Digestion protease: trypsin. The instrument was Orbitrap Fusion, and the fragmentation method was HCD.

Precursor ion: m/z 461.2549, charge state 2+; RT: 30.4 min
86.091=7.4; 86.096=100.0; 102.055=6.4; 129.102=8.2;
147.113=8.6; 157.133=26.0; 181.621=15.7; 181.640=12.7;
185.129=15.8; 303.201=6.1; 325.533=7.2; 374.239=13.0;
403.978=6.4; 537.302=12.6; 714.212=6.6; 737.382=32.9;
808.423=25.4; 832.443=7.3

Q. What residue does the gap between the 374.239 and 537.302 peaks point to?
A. They sit 163.063 apart, and that matches tyrosine (Y) (residue mass 163.063).

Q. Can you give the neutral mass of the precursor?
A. 920.495 Da, obtained as 2 × (m/z − 1.00728).

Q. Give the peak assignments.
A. [(147.11, "y1 +K"), (303.20, "y3 +GV"), (374.24, "y4 +A"), (537.30, "y5 +Y"), (737.38, "y7 +AE"), (808.42, "y8 +A"), (185.13, "b2 +IA"), (129.10, "y1-H2O"), (157.13, "a2"), (86.10, "imm L/I"), (102.06, "imm E")]

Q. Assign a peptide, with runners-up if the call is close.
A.
- IAAEYAGVK (0.99)

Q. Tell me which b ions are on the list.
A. b2.

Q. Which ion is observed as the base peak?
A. For m/z 86.096, the assignment is imm L/I: the immonium ion of leucine or isoleucine.

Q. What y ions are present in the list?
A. y1, y3, y4, y5, y7 and y8.